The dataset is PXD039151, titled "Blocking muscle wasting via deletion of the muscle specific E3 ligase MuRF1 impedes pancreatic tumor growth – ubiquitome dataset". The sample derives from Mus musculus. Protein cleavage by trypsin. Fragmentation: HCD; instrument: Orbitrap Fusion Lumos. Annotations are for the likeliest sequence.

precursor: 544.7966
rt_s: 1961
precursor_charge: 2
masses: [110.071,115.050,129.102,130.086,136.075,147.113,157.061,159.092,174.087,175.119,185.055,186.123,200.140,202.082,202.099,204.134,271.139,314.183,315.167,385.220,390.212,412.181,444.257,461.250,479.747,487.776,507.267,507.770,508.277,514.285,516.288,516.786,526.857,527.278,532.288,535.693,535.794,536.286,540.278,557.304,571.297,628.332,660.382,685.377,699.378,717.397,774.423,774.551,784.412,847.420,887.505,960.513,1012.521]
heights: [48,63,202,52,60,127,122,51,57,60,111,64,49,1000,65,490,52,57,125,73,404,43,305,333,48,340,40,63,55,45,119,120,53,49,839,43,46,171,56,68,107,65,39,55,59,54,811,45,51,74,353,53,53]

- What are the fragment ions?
  147.113 is y1, 204.134 is y2, 390.212 is y3, 461.250 is y4, 532.288 is y5, 774.423 is y6, 887.505 is y7, 444.257 is y7(2+), 202.082 is b2, 315.167 is b3, 557.304 is b4, 628.332 is b5, 699.378 is b6, 129.102 is y1-H2O, 130.086 is y1-NH3, 186.123 is y2-H2O, 185.055 is b2-NH3, 540.278 is b4-NH3, 174.087 is a2, 535.794 is p-H2O(2+), 536.286 is p-NH3(2+), 314.183 is internal K[GG]A, 385.220 is internal K[GG]AA, 571.297 is internal K[GG]AAW, 159.092 is imm(W)

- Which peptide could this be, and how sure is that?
  SNIK[GG]AAWGK
Match probability: 99%

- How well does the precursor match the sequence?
  m/z (calc) = 544.7960; error = +1.1 ppm.

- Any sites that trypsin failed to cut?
  None present.

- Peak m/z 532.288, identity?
  mz=532.288; ion=y5; description=the last 5 residues (AAWGK), charge 1+

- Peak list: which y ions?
  y1, y2, y3, y4, y5, y6 and y7.